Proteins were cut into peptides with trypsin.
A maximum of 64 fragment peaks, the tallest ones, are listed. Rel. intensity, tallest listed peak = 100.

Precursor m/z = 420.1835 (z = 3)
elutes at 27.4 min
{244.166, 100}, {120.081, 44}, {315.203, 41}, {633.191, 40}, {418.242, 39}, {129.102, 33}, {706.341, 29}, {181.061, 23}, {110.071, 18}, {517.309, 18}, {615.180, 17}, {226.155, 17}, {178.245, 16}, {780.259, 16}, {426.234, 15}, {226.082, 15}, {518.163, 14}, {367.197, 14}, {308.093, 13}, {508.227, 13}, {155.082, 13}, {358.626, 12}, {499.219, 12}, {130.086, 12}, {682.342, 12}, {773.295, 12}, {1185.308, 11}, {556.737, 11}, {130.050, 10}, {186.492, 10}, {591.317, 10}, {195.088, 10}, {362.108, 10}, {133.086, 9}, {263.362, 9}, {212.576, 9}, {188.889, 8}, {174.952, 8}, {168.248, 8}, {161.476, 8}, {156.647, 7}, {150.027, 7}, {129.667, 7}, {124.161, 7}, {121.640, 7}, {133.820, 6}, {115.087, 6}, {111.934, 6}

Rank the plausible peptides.
#1 ENDGHDFEAPK (99%)

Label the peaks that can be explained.
110.071 → immonium H
120.081 → immonium F
129.102 → y1-H2O
130.086 → y1-NH3
195.088 → int. GH
226.082 → b2-H2O
226.155 → y2-H2O
244.166 → y2
315.203 → y3
426.234 → y4-H2O
499.219 → y9-H2O++
508.227 → y9++
556.737 → y10-NH3++
591.317 → y5
706.341 → y6

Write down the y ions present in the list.
y2, y3, y5, y6 and y9.

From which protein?
Endo-alpha-N-acetylgalactosaminidase (spr0328, Q8DR60), residues 62 to 72.

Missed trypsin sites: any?
None were missed.

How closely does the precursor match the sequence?
The calculated m/z is 420.1827, so the error is +2.0 ppm.